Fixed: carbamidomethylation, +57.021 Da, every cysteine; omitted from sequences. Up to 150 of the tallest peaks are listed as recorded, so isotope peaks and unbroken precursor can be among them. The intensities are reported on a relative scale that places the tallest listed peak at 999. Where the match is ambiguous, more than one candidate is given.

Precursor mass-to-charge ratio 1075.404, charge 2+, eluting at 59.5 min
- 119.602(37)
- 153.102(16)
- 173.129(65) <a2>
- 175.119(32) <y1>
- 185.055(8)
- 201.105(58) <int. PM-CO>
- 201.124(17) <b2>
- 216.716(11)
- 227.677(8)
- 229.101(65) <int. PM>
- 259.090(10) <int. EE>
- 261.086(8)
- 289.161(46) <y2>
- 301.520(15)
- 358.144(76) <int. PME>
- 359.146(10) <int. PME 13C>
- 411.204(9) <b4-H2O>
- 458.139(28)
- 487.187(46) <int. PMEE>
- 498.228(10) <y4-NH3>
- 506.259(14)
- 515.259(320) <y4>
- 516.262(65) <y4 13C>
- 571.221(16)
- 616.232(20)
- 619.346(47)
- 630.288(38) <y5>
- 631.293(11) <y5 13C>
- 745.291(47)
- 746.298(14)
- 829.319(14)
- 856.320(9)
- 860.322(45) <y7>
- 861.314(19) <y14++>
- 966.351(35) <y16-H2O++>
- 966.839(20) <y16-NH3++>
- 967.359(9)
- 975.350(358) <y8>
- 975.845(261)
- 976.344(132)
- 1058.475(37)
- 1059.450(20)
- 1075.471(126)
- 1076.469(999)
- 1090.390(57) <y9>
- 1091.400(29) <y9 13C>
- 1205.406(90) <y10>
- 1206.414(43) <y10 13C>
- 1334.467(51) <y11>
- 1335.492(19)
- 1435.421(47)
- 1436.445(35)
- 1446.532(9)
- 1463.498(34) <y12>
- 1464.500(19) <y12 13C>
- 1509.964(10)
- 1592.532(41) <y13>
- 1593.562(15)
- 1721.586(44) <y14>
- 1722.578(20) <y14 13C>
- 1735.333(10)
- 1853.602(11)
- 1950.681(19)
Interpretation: TVPMEEEEDDDDDDPENR 0.99
Formula: C83H124N22O43S | Share of listed intensity explained: 46% | Cleavages seen: 13 of 17 | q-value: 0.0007 | Neutral mass: 2148.793 Da

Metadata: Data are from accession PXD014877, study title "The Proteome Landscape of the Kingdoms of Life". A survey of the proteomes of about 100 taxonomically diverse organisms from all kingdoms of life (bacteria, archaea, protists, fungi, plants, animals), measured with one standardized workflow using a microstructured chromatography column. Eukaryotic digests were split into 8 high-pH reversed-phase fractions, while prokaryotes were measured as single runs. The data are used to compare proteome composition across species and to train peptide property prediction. Conditions of this sample: organism: Gallus gallus; fraction: high-pH fraction 7. Peptides were generated by digestion with trypsin. Tandem mass spectra were obtained on Q Exactive by means of HCD fragmentation.